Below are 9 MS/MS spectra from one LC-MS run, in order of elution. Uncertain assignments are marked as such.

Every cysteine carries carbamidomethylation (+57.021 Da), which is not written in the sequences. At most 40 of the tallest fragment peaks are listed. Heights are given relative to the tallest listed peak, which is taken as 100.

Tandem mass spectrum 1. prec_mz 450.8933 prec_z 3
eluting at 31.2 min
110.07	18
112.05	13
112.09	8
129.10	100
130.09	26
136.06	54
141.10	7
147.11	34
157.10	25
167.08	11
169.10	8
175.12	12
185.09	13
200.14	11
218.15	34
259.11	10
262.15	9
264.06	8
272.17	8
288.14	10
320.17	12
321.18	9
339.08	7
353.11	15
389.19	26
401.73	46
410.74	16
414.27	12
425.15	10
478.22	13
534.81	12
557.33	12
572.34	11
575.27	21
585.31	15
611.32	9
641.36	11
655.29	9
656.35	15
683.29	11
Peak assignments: 129.10 is y1-H2O, 130.09 is y1-NH3, 147.11 is y1, 157.10 is a2, 167.08 is b2-H2O, 185.09 is b2, 200.14 is y2-H2O, 218.15 is y2, 321.18 is y6-H3PO4(2+), 534.81 is y10-H3PO4(2+), 572.34 is y5, 575.27 is y10-NH3(2+), 641.36 is y6-H3PO4
Putative peptide: SPAEVKS(ph)PEKAK
How sure: 0.90
Close rivals: none
Intensity explained: 45% | Stretches of unproven order: S1-P2, A3-S7, P8-K10

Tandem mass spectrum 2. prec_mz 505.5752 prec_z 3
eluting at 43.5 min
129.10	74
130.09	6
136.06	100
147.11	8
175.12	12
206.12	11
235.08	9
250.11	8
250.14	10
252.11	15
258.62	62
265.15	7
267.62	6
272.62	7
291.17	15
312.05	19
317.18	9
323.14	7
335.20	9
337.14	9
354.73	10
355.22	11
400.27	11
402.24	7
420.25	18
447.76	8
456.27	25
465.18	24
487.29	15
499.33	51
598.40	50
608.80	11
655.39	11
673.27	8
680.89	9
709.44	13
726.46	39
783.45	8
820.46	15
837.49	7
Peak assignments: 129.10 is y1-H2O, 130.09 is y1-NH3, 147.11 is y1, 235.08 is b2-NH3, 252.11 is b2, 355.22 is y6-NH3(2+), 400.27 is y3, 465.18 is b5-H3PO4, 499.33 is y4, 598.40 is y5, 709.44 is y6-NH3, 726.46 is y6, 837.49 is y7-H2O
Putative peptide: NHGSS(ph)PEQVVRPK
How sure: 0.65
Close rivals: NHGS(ph)SPEQVVRPK, probability 0.35
The site of the modification is ambiguous.

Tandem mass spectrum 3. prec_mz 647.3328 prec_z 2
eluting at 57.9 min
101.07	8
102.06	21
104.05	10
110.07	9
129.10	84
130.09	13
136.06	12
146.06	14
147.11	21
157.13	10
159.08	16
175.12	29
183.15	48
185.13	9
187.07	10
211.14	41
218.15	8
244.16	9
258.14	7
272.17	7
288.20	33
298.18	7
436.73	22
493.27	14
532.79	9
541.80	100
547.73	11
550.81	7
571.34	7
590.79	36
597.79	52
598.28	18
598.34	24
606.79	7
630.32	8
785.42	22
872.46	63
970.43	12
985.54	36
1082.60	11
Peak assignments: 102.06 is imm(E), 175.12 is y1, 183.15 is a2, 211.14 is b2, 258.14 is KE internal, 288.20 is y2, 298.18 is PLS internal, 436.73 is y8-H3PO4(2+), 493.27 is y9-H3PO4(2+), 541.80 is y10-H3PO4(2+), 590.79 is y10(2+), 598.34 is precursor-H3PO4(2+), 785.42 is y7-H3PO4, 872.46 is y8-H3PO4, 970.43 is y8, 985.54 is y9-H3PO4, 1082.60 is y10-H3PO4
Putative peptide: IPLSGS(ph)NKEIR
How sure: 0.90
Close rivals: IPLS(ph)GSNKEIR, probability 0.05
The site of the modification is ambiguous.
Intensity explained: 60% | Stretches of unproven order: S4-E9

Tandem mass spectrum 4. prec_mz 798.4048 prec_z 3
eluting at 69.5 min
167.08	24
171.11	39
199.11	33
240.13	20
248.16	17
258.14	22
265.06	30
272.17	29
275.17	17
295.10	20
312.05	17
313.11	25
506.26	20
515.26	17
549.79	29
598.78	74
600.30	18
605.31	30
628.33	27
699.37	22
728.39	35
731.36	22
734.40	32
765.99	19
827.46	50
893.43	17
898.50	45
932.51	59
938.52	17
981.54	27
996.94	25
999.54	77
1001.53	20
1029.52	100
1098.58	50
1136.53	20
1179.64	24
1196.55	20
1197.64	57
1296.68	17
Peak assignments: 171.11 is VA internal, 199.11 is TP internal, 258.14 is y2-NH3, 265.06 is PS(ph) internal, 275.17 is y2, 549.79 is y11-H3PO4(2+), 598.78 is y11(2+), 699.37 is y14-H3PO4(2+), 728.39 is b8, 731.36 is b15(2+), 734.40 is y7, 827.46 is b9, 898.50 is b10, 932.51 is y9, 981.54 is b11-H2O, 999.54 is b11, 1001.53 is y10-H3PO4, 1098.58 is y11-H3PO4, 1179.64 is b13-H2O, 1196.55 is y11, 1197.64 is b13, 1296.68 is y13-H3PO4
Putative peptide: KVAGVDSAVATPTPS(ph)PTSTATVQK
How sure: 0.90
Close rivals: none
Intensity explained: 63% | Stretches of unproven order: K1-A8, P12-T13, P14-S15, P16-T17, S18-V22, Q23-K24

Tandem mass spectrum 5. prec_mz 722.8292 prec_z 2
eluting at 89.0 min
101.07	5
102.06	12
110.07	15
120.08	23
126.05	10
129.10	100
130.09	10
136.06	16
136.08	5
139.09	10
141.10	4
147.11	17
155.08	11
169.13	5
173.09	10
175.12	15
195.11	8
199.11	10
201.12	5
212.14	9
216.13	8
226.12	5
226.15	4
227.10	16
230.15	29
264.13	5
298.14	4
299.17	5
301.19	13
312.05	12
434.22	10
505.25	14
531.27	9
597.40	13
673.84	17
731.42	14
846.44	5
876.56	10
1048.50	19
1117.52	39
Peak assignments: 175.12 is y1, 212.14 is b2-H2O, 230.15 is b2, 299.17 is b3-H3PO4, 434.22 is y4, 505.25 is y5, 673.84 is precursor-H3PO4(2+), 731.42 is y7, 1048.50 is y10, 1117.52 is y11-H3PO4
Putative peptide: TKS(ph)SDDLLAGMAR
How sure: 0.95
Close rivals: none
Intensity explained: 31% | Stretches of unproven order: T1-K2, S4-D6, G10-A12

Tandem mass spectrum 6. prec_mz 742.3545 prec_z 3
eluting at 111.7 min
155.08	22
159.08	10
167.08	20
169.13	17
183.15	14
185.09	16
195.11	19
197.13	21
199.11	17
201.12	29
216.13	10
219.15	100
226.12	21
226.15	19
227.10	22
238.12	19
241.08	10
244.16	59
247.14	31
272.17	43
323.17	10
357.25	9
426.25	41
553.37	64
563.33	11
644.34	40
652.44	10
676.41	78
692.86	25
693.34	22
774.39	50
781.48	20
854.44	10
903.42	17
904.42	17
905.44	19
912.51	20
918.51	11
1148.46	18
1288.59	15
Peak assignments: 219.15 is a2, 226.15 is y2-H2O, 244.16 is y2, 247.14 is b2, 357.25 is y3, 553.37 is y5, 652.44 is y6, 781.48 is y7, 905.44 is y16-H3PO4(2+), 912.51 is y8
Putative peptide: FVASKS(ph)PEEEEMEVPVLPK
How sure: 0.70
Close rivals: FVAS(ph)KSPEEEEMEVPVLPK, probability 0.15
The site of the modification is ambiguous.

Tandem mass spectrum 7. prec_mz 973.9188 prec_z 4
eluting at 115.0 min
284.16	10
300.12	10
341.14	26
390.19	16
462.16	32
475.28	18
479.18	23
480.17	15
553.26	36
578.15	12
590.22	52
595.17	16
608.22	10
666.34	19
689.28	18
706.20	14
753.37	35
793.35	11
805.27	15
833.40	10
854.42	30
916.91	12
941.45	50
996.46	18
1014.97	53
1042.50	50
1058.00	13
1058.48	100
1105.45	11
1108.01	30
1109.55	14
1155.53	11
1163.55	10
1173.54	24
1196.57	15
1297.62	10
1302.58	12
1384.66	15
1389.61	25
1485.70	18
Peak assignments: 284.16 is VSP internal, 341.14 is PDQ internal, 390.19 is y3, 553.26 is y4, 666.34 is y5, 753.37 is y6, 854.42 is y7, 941.45 is y8, 1042.50 is y9, 1105.45 is b20-H3PO4(2+), 1155.53 is y10-H2O, 1173.54 is y10, 1302.58 is y11, 1389.61 is y12
Putative peptide: GAES(ph)PFEEKSEKQSS(ph)PDQVSPVSEMTSTSLYQDK
How sure: 0.25
Close rivals: GAESPFEEKSEKQSS(ph)PDQVS(ph)PVSEMTSTSLYQDK, probability 0.15; GAES(ph)PFEEKSEKQSSPDQVS(ph)PVSEMTSTSLYQDK, probability 0.15; GAES(ph)PFEEKSEKQS(ph)SPDQVSPVSEMTSTSLYQDK, probability 0.05
The site of the modification is ambiguous.

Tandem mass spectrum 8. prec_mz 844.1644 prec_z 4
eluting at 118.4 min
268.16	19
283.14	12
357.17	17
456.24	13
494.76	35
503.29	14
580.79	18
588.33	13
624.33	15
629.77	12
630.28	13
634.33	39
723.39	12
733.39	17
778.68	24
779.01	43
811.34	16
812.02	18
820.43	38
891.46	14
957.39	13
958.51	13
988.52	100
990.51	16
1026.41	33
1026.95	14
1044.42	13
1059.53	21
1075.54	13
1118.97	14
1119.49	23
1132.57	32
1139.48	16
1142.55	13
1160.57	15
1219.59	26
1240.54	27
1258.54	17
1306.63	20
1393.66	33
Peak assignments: 268.16 is PVA internal, 357.17 is APTS internal, 456.24 is PTSAV internal, 494.76 is y9(2+), 503.29 is y4, 580.79 is b12-H3PO4(2+), 588.33 is b6, 629.77 is b12(2+), 630.28 is b12(2+) 13C, 634.33 is y5, 733.39 is y6, 820.43 is y7, 891.46 is y8, 957.39 is b9, 988.52 is y9, 1026.41 is b10-H2O, 1044.42 is b10, 1059.53 is b11-H3PO4, 1075.54 is y10, 1132.57 is y11, 1139.48 is b11-H2O, 1160.57 is b12-H3PO4, 1219.59 is y12, 1240.54 is b12-H2O, 1258.54 is b12, 1306.63 is y13, 1393.66 is y14
Putative peptide: KLSTTGS(ph)SDSITPVAPTSAVSSSGSPASVMTNIR
How sure: 0.35
Close rivals: KLSTTGSS(ph)DSITPVAPTSAVSSSGSPASVMTNIR, probability 0.25; KLS(ph)TTGSSDSITPVAPTSAVSSSGSPASVMTNIR, probability 0.10; KLST(ph)TGSSDSITPVAPTSAVSSSGSPASVMTNIR, probability 0.05
The site of the modification is ambiguous.

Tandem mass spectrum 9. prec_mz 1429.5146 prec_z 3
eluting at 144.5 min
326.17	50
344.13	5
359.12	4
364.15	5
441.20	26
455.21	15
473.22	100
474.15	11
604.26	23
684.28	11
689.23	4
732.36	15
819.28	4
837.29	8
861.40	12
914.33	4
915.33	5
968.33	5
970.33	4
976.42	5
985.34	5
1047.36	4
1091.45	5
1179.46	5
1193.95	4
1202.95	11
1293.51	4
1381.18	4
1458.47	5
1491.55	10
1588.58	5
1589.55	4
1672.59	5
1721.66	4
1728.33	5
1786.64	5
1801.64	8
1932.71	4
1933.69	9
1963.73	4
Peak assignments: 326.17 is DLP internal, 344.13 is MPD internal, 359.12 is GGDE internal, 441.20 is PEVD internal, 455.21 is y4-H2O, 473.22 is y4, 604.26 is y5, 732.36 is y6, 861.40 is y7, 976.42 is y8, 1091.45 is y9, 1293.51 is y11, 1963.73 is y18-H3PO4
Putative peptide: MGYMM(ox)DHMGGDEDADLPEVDGADDDS(ph)QDSDDEKMPDLE
How sure: 0.25
Close rivals: MGYM(ox)MDHMGGDEDADLPEVDGADDDS(ph)QDSDDEKMPDLE, probability 0.25; MGYMMDHM(ox)GGDEDADLPEVDGADDDS(ph)QDSDDEKMPDLE, probability 0.25; M(ox)GYMMDHMGGDEDADLPEVDGADDDS(ph)QDSDDEKMPDLE, probability 0.10
The site of the modification is ambiguous.

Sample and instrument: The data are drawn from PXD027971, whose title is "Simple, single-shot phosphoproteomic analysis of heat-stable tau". Species listed for the study: Macaca mulatta and Rattus norvegicus. The study develops an antibody-free, single-shot LC-MS/MS method to profile phosphorylation across the whole heat-stable tau protein, first in young versus aged rat frontal cortex and then in rhesus macaque prefrontal cortex. Macaques of different ages, young (<18 years) and aged (>18 years), including an aged animal with known low tau phosphorylation, were analysed. Each sample was run as total lysate and after TiO2 phosphopeptide enrichment, using either DTT or TCEP reduction. Sample conditions: material: dorsolateral prefrontal cortex; time: 7 years of age; age group: young; extract: heat-stable fraction, TiO2 phosphopeptide enrichment. Enzymatic digestion was performed using trypsin. Source instrument: Q Exactive.